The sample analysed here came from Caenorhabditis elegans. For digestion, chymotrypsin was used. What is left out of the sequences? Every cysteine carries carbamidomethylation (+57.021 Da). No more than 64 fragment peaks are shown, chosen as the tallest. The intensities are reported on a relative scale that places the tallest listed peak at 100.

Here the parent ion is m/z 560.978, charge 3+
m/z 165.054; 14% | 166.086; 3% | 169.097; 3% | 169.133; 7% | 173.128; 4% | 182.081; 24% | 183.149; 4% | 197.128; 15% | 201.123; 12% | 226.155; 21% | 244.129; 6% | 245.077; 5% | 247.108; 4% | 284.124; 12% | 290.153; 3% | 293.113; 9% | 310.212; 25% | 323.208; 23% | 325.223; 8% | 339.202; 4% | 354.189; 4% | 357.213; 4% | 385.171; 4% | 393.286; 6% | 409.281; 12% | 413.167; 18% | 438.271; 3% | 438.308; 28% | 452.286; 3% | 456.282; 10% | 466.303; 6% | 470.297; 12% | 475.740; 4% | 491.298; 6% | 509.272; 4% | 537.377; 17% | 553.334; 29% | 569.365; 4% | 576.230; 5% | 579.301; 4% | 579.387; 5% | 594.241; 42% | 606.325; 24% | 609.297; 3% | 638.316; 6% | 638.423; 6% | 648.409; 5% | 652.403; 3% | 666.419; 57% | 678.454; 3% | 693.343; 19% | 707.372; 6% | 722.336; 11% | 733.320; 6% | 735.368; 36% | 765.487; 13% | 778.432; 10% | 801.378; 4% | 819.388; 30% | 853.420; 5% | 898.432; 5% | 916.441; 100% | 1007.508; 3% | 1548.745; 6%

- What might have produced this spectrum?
  DIKPVIVPPKPADEY - 98%

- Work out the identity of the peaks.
  182.081 y1, 594.241 y5, 722.336 y6, 819.388 y7, 916.441 y8, 357.213 b3, 553.334 b5, 666.419 b6, 765.487 b7, 293.113 y2-H2O, 576.230 y5-H2O, 801.378 y7-H2O, 898.432 y8-H2O, 339.202 b3-H2O, 648.409 b6-H2O, 201.123 a2, 638.423 a6, 169.097 int. PA, 169.133 int. PV-CO, 197.128 int. PV, 226.155 int. KP, 245.077 int. DE, 284.124 int. PAD, 310.212 int. PVI, 323.208 int. PPK, 325.223 int. KPV, 409.281 int. PVIV, 413.167 int. PADE, 438.308 int. IKPV, 491.298 int. PPKPA, 509.272 int. PKPAD, 606.325 int. PPKPAD, 638.316 int. PKPADE

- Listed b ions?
  b3, b5, b6 and b7.